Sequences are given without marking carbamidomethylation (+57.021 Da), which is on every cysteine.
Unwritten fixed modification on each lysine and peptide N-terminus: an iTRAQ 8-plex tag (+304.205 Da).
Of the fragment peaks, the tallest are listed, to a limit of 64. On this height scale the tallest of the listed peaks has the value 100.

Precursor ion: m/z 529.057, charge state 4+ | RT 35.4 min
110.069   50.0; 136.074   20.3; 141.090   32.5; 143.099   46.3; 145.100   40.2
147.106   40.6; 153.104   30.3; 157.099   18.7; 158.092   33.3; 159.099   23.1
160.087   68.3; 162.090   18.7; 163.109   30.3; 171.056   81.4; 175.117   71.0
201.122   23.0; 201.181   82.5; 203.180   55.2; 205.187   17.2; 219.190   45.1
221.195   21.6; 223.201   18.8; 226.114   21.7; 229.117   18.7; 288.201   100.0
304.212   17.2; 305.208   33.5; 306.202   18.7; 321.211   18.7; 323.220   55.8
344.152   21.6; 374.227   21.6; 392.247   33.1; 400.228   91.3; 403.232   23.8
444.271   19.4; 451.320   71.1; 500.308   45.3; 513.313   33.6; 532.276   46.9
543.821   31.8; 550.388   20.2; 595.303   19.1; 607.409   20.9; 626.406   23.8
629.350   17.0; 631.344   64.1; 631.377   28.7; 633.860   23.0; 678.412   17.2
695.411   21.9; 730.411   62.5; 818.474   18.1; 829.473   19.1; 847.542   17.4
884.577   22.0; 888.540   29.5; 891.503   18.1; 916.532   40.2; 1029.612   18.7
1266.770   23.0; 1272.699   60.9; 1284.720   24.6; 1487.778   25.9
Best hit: FKDSPTVVVEDLR, high, 99%
Intensity explained: 25%
Cleavages seen: 10 of 12
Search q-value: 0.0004
Neutral mass: 2112.199 Da
Marked peaks: {"158.092": "y1-NH3", "175.117": "y1", "288.201": "y2", "403.232": "y3", "500.308": "b3++", "532.276": "y4", "543.821": "b4++", "631.344": "y5", "633.860": "b6-H2O++", "730.411": "y6", "829.473": "y7", "884.577": "b2", "1284.720": "b6"}

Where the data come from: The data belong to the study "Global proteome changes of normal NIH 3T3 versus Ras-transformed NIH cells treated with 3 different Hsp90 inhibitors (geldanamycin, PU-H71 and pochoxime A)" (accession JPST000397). The sample was sourced from Mus musculus. Sample conditions: material: cultured fibroblast cells; time: 24 h treatment; medium: DMEM with 10% fetal bovine serum; mixed in run: normal NIH-3T3 and Ras-transformed NIH-3T3 cells treated with vehicle (DMSO), geldanamycin, PU-H71 or pochoxime A. Protease used: trypsin. MS/MS acquired on TripleTOF 5600.